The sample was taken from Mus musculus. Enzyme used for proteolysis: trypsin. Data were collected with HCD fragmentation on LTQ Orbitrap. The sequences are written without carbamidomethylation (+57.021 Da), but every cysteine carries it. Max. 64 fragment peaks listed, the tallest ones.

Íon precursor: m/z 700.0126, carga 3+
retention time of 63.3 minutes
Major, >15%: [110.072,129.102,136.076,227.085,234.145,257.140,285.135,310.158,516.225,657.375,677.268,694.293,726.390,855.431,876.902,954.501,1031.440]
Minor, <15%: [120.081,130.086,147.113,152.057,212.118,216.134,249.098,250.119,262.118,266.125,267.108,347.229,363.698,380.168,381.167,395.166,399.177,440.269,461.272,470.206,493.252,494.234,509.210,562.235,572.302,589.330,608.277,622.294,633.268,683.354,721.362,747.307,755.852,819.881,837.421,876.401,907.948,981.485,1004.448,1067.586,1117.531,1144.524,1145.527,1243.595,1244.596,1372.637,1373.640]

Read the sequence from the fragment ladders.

From precursor m/z 700.0126 and charge 3+, the neutral mass comes to 2097.016 Da.

The y series goes from the C-terminus, and its starting value is water plus a proton (19.018):
y1 147.113: +128.095 = K
y2 234.145: +87.032 = S
y3 347.229: +113.084 = L/I
y4 461.272: +114.043 = N
y5 589.330: +128.058 = Q
y6 726.390: +137.060 = H
y7 855.431: +129.041 = E
y8 954.501: +99.070 = V
y9 1067.586: +113.085 = L/I
Spacing between the final y ion and MH+: 1030.44 = a gap of unknown composition

Reading the b ions from the N-terminus, with a proton (1.007) as the start:
b2 285.135: +284.128 = maybe F + H; order not shown
b3 399.177: +114.042 = N
b4 562.235: +163.058 = Y
b5 677.268: +115.033 = D
b6 1031.440: +354.172 = K(+226.08)
b7 1144.524: +113.084 = L/I
b8 1243.595: +99.071 = V
b9 1372.637: +129.042 = E

So far the sequence reads [gap 284.128]NYDK[Biotin]LVEHQNLSK, with masses in place of the unread parts. I and L are not distinguished.

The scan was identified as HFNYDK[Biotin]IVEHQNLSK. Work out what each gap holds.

The gap of 284.128 is HF, calculated 284.127.
Calculated mass 2097.010 Da; observed 2097.016 Da.

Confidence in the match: highly likely
Interpreted peaks: 110.072 immonium H | 285.135 b2 | 257.140 a2 | 677.268 b5 | 954.501 y8 | 129.102 y1-18 | 1031.440 b6 | 234.145 y2 | 855.431 y7 | 136.076 immonium Y | 726.390 y6 | 516.225 b6^2 | 147.113 y1 | 381.167 b3-18 | 589.330 y5 | 461.272 y4 | 130.086 y1-17 | 1145.527 b7+i | 1144.524 b7 | 120.081 immonium F | 1067.586 y9 | 216.134 y2-18 | 1373.640 b9+i | 572.302 y5-17 | 1372.637 b9 | 399.177 b3 | 266.125 int. HQ | 262.118 int. FN | 876.401 b12^2 | 363.698 y6^2 | 562.235 b4 | 837.421 y7-18 | 380.168 int. HQN | 622.294 b8^2 | 267.108 int. EH | 1244.596 b8+i | 1243.595 b8 | 347.229 y3 | 470.206 int. DK[Biotin] | 509.210 int. EHQN | 493.252 int. HQNL | 633.268 int. YDK[Biotin] | 494.234 int. VEHQ | 249.098 int. EH-18 | 395.166 int. EHQ